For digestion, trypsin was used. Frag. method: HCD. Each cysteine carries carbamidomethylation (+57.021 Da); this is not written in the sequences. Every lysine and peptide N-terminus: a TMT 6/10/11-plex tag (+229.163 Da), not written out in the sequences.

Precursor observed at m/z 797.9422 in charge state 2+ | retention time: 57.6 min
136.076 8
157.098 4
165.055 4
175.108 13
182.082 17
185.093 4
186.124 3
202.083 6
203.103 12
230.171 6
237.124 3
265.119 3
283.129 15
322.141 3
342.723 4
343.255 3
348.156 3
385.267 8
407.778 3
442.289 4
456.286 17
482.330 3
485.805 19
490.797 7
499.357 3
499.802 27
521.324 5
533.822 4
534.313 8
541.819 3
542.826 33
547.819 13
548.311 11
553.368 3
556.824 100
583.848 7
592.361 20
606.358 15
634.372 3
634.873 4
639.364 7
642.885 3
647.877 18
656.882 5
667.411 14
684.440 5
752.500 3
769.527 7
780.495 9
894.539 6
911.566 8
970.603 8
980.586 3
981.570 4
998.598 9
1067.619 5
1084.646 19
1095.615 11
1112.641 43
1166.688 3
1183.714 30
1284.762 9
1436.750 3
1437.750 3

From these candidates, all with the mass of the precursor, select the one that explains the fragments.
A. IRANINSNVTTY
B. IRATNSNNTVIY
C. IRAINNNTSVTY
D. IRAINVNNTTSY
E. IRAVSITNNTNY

A; IRANINSNVTTY. A count of matched b and y ions gives 13 for A, 3 for B, 7 for C, 3 for D and 3 for E.

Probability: 99%
Explained peaks: {"136.076": "Imm-Y", "175.108": "TT-CO internal", "182.082": "y1", "185.093": "TT-H2O internal", "202.083": "NS internal", "203.103": "TT internal", "230.171": "intact tag", "265.119": "y2-H2O", "283.129": "y2", "343.255": "b1", "456.286": "b6++", "482.330": "b2-NH3", "490.797": "b7-H2O++", "499.357": "b2", "499.802": "b7++", "547.819": "b8-H2O++", "548.311": "b8-NH3++", "553.368": "b3-NH3", "556.824": "b8++", "606.358": "b9++", "647.877": "b10-H2O++", "656.882": "b10++", "667.411": "b4-NH3", "684.440": "b4", "780.495": "b5-NH3", "894.539": "b6-NH3", "911.566": "b6", "970.603": "a7", "980.586": "b7-H2O", "981.570": "b7-NH3", "998.598": "b7", "1084.646": "a8", "1095.615": "b8-NH3", "1112.641": "b8"}